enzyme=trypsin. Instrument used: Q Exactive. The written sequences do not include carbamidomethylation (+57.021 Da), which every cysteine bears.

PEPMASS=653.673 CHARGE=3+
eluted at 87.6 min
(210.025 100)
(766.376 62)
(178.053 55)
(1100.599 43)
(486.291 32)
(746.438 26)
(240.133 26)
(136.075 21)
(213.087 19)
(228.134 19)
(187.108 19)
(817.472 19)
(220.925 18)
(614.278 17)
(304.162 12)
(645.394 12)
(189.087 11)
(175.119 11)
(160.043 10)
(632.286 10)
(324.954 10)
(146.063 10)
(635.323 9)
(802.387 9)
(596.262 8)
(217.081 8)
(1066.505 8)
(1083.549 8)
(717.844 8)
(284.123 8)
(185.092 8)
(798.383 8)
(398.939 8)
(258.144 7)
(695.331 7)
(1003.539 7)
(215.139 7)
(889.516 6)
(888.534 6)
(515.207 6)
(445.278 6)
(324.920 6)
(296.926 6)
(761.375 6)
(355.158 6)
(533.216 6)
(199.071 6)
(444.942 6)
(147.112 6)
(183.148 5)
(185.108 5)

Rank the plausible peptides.
DTTGSAVVQPDAATSIQVAK
Reliability: 0.99

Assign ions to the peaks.
1100.599 -> y11; 746.438 -> y7; 240.133 -> int SAV-H2O; 817.472 -> y8; 614.278 -> b7-H2O; 645.394 -> y6; 189.087 -> a2; 632.286 -> b7; 217.081 -> b2; 1083.549 -> y11-NH3; 284.123 -> int PDA; 258.144 -> int SAV; 1003.539 -> y10; 515.207 -> b6-H2O; 445.278 -> y4; 355.158 -> int PDAA; 533.216 -> b6; 199.071 -> b2-H2O; 147.112 -> y1

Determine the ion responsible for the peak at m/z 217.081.
m/z 217.081 is labelled b2, which refers to the first 2 residues (DT), charge 1+.

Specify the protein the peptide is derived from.
Membrane protein of ER body-like protein (MEBL, Q8LPT3), residues 369 to 388 (other genes whose proteins hold it: 2).

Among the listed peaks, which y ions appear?
y1, y4, y6, y7, y8, y10 and y11.